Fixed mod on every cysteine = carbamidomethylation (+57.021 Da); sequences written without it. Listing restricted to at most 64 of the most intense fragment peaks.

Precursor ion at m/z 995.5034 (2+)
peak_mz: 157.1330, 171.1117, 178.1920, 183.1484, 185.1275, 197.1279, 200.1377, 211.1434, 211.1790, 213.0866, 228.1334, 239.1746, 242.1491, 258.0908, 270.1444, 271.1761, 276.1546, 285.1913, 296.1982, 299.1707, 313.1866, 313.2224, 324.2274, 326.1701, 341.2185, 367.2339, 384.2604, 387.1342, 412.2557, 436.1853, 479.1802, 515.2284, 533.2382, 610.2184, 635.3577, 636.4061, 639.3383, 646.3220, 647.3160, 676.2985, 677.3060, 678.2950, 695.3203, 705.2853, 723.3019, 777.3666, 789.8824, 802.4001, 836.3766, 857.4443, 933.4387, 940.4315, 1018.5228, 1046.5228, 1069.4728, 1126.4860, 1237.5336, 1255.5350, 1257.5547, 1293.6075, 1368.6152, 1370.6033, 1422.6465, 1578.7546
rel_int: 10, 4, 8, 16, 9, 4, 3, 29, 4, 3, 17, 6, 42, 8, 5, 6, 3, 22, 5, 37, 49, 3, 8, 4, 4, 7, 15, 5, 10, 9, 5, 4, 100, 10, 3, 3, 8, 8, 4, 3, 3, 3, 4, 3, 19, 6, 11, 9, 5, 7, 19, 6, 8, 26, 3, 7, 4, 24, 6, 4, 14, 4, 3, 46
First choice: AIGAVPLIQ[Deamidated]GEYMIPCEK - 99%
Formula: C89H144N20O27S2 | Calculated monoisotopic mass: 1988.9951 Da | Error: -1.4 ppm | Matched intensity: 69% | Cleavages seen: 14 of 17 | From protein: Cathepsin D (CTSD, P07339) | Position in protein: 314-331 | Species: Homo sapiens
Ion assignments: y2 276.1546; y3 436.1853; y4 533.2382; y5 646.3220; y6 777.3666; y7 940.4315; y8 1069.4728; y9 1126.4860; y10 1255.5350; y11 1368.6152; y13 1578.7546; y13++ 789.8824; b2 185.1275; b3 242.1491; b4 313.1866; b5 412.2557; y4-H2O 515.2284; y10-H2O 1237.5336; y11-NH3++ 676.2985; a2 157.1330; a4 285.1913; a5 384.2604; int. IG 171.1117; int. PL-CO 183.1484; int. VP 197.1279; int. PL 211.1434; int. GAV 228.1334; int. PC 258.0908; int. PLI 324.2274; int. IGAV 341.2185; int. PCE 387.1342; int. Q[Deamidated]GEY 479.1802; int. PLIQ[Deamidated]GE 639.3383

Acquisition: The specimen is from Homo sapiens. Recorded for this sample: material: retinal pigment epithelium, organelle-enriched fraction; clinical group: early AMD (Minnesota Grading System stage 2). The protease used was trypsin. Instrument of acquisition: Orbitrap Fusion Lumos.